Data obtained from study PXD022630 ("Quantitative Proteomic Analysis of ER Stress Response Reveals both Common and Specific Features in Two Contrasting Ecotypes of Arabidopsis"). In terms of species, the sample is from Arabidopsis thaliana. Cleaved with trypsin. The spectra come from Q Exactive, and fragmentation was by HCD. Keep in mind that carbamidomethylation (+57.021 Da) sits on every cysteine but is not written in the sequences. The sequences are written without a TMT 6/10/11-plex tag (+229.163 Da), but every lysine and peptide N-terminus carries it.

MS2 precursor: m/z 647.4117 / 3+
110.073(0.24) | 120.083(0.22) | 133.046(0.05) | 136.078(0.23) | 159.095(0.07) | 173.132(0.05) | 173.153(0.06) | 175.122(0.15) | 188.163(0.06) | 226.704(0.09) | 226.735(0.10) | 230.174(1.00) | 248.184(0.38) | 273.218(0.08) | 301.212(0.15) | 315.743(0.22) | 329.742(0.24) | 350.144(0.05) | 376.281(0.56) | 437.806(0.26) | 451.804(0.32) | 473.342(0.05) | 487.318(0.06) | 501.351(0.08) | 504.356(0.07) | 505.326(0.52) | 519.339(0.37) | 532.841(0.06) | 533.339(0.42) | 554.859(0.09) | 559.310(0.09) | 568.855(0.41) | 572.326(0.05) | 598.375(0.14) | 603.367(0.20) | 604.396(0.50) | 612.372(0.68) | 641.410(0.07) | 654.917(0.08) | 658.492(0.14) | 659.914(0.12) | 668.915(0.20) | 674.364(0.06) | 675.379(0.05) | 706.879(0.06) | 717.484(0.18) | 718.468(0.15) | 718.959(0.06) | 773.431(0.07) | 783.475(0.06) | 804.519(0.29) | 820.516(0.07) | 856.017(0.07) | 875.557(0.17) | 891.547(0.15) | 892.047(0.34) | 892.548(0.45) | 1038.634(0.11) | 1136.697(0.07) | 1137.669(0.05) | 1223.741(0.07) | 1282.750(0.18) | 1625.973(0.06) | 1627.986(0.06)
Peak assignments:
m/z 376.281: y1 +K
m/z 505.326: y2 +E
m/z 604.396: y3 +V
m/z 717.484: y4 +L
m/z 804.519: y5 +S
m/z 875.557: y6 +A
m/z 1038.634: y7 +Y
m/z 1282.750: y9 +PF
m/z 820.516: y10^2+ +K
m/z 301.212: b1 +A
m/z 329.742: b2^2+ +K
m/z 451.804: b4^2+ +PF
m/z 533.339: b5^2+ +Y
m/z 1136.697: b6 +A
m/z 568.855: b6^2+
m/z 1223.741: b7 +S
m/z 612.372: b7^2+
m/z 668.915: b8^2+ +L
m/z 487.318: y2-18
m/z 603.367: b7-18^2+
m/z 659.914: b8-18^2+
m/z 273.218: a1
m/z 641.410: precursor-18^3+
m/z 120.083: Imm-F
m/z 136.078: Imm-Y
m/z 230.174: intact tag
Top candidate: AKPFYASLVEK
Estimated probability: 0.99
Calculated monoisotopic mass: 1939.1751 Da
Precursor error: +19.6 ppm
Intensity explained: 60%
Backbone bonds with an ion: 9 of 10
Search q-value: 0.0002
Precursor neutral mass: 1939.213 Da
Residues the ladder does not order: P3-F4